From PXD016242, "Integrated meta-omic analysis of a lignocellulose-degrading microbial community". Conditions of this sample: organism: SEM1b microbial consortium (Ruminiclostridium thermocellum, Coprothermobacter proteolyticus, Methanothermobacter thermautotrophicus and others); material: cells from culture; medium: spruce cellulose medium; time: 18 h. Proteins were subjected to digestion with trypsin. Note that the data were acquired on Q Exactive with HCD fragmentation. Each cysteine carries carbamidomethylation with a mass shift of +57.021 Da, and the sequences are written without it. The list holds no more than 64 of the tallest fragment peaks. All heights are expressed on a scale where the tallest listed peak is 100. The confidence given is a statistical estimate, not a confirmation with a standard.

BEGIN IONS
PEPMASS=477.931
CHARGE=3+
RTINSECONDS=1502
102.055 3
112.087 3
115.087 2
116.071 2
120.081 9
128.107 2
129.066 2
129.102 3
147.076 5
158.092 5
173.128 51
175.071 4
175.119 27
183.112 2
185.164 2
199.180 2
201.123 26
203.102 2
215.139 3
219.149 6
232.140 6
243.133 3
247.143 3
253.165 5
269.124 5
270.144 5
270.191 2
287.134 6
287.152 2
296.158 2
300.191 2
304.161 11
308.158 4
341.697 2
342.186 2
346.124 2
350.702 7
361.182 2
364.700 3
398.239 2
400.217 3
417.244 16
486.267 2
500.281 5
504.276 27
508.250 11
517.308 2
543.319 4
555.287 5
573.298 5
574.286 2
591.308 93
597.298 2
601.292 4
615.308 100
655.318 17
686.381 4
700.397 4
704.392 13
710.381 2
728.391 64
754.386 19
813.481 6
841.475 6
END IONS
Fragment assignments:
  175.119 y_1 +R
  304.161 y_2 +E
  417.244 y_3 +L
  504.276 y_4 +S
  591.308 y_5 +S
  296.158 y_5^2
  704.392 y_6 +L
  270.191 b_2 +LR
  500.281 b_4 +TE
  615.308 b_5 +D
  308.158 b_5^2
  728.391 b_6 +L
  364.700 b_6^2
  841.475 b_7 +L
  158.092 y_1-NH3
  287.134 y_2-NH3
  400.217 y_3-NH3
  486.267 y_4-H2O
  573.298 y_5-H2O
  574.286 y_5-NH3
  287.152 y_5-H2O^2
  686.381 y_6-H2O
  253.165 b_2-NH3
  597.298 b_5-H2O
  710.381 b_6-H2O
  700.397 a_6
  813.481 a_7
  147.076 internal SS-CO
  173.128 internal LS-CO
  175.071 internal SS
  183.112 internal LS-H2O
  201.123 internal LS
  215.139 internal LE-CO
  243.133 internal LE
  346.124 internal TED
  102.055 Imm-E
  112.087 Imm-R-NH3
Rank 1: LRTEDLLSSLER (prob. 99%)
Theoretical neutral mass: 1430.7729 Da | Matched intensity: 80% | Cleavages seen: 9 of 11 | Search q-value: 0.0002 | Source protein: Beta sliding clamp (Cthe_2372, A3DHZ5) | Taxon: Acetivibrio thermocellus | Measured neutral mass: 1430.771 Da | Residues the ladder does not order: L1-R2, T3-E4